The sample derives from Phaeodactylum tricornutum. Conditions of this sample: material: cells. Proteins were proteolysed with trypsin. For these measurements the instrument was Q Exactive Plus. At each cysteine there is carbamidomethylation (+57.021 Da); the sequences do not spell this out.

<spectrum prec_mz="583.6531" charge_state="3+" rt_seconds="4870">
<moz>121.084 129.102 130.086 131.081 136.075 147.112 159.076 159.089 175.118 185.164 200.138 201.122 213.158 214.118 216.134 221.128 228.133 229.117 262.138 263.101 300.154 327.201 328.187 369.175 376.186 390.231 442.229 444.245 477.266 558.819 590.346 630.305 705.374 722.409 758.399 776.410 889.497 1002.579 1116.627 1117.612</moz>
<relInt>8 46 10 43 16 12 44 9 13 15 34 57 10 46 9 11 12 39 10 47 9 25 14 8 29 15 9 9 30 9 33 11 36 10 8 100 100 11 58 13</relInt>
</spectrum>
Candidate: GTFDLVNILADLSKDK
Estimated confidence: 0.99
Modifications: none
Formula: C78H129N19O26
Matched intensity: 91%
Bond coverage: 12 of 15
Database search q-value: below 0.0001
Protein match: Phosphoglycerate kinase (PGK1, Q9M7P7)
Protein positions: 374-389
Species: Phaeodactylum tricornutum
Observed mass: 1747.937 Da
Fragment annotation: 147.112 y1; 262.138 y2; 390.231 y3; 477.266 y4; 590.346 y5; 705.374 y6; 776.410 y7; 889.497 y8; 1002.579 y9; 1116.627 y10; 558.819 y10++; 722.409 y13++; 159.076 b2; 129.102 y1-H2O; 130.086 y1-NH3; 758.399 y7-H2O; 131.081 a2; 185.164 int(LV-CO); 200.138 int(NI-CO); 201.122 int(LS); 213.158 int(LV); 214.118 int(VN); 216.134 int(SK); 228.133 int(NI); 229.117 int(DL); 263.101 int(FD); 300.154 int(LAD); 327.201 int(LVN); 328.187 int(DLV); 376.186 int(FDL); 442.229 int(DLVN); 444.245 int(DLSK)